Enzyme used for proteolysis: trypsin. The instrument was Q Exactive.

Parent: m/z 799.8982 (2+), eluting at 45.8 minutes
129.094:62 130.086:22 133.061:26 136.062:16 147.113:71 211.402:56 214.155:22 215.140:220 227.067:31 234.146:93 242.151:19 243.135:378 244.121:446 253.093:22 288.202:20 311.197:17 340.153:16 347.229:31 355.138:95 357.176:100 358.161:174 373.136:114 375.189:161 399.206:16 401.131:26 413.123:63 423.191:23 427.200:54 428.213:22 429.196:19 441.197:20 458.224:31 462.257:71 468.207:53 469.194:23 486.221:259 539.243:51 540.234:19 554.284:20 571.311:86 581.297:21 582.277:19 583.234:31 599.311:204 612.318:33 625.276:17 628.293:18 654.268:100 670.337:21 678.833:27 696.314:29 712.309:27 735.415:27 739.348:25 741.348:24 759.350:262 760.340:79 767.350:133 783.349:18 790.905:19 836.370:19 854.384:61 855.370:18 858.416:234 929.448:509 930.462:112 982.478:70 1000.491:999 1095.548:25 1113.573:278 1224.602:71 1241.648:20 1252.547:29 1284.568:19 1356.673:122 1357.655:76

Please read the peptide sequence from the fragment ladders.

The precursor sits at m/z 799.8982 with charge 2+, so the neutral mass is 1597.782 Da.

y series, read from the C-terminus, starting from water plus a proton (19.018):
y1 147.113: +128.095 = K
y2 234.146: +87.033 = S
y3 347.229: +113.083 = L/I
y4 462.257: +115.028 = D
y6 759.350: +297.093 = a gap that could be C(+57.02) + H
y7 858.416: +99.066 = V
y8 929.448: +71.032 = A
y10 1113.573: +184.125 = a gap that could be A + L/I
y11 1241.648: +128.075 = Q
y12 1356.673: +115.025 = D
From the end of the y ladder to the whole peptide (MH+): 242.12 = a gap that could be E + L/I, or N + Q

b ladder (N-terminus first), start = proton (1.007):
b2 243.135: +242.128 = a gap that could be E + L/I, or K + N
b3 358.161: +115.026 = D
b4 486.221: +128.060 = Q
b5 599.311: +113.090 = L/I
b6 670.337: +71.026 = A
b ion 1000.491: +330.154 = residues not identified by this step

From b 1000.491, y 759.350 and the neutral mass: 160.04 = C(+57.02)
From b 1000.491, y 462.257 and the neutral mass: 137.05 = H

Result: (242.128 Da)DQLAAVC(cam)HDLSK, incomplete where a mass is shown. L is written for L/I.

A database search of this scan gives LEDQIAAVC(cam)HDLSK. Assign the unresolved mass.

LE accounts for the 242.128 gap (calc. 242.127).
The peptide's calculated mass is 1597.777 Da.

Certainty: confident, 99%
Peak assignments: 130.086 [y1-NH3], 147.113 [y1], 214.155 [internal-QI-CO], 215.140 [a2], 234.146 [y2], 242.151 [internal-QI], 243.135 [b2], 253.093 [internal-HD], 340.153 [b3-H2O], 347.229 [y3], 357.176 [internal-DQI], 358.161 [b3], 373.136 [internal-EDQ], 413.123 [internal-C(cam)HD], 428.213 [internal-DQIA], 458.224 [a4], 462.257 [y4], 468.207 [b4-H2O], 469.194 [b4-NH3], 486.221 [b4], 571.311 [a5], 581.297 [b5-H2O], 582.277 [b5-NH3], 599.311 [b5], 612.318 [y11-H2O++], 670.337 [b6], 678.833 [y12++], 759.350 [y6], 858.416 [y7], 929.448 [y8], 982.478 [b9-H2O], 1000.491 [b9], 1113.573 [y10], 1224.602 [y11-NH3], 1241.648 [y11], 1356.673 [y12]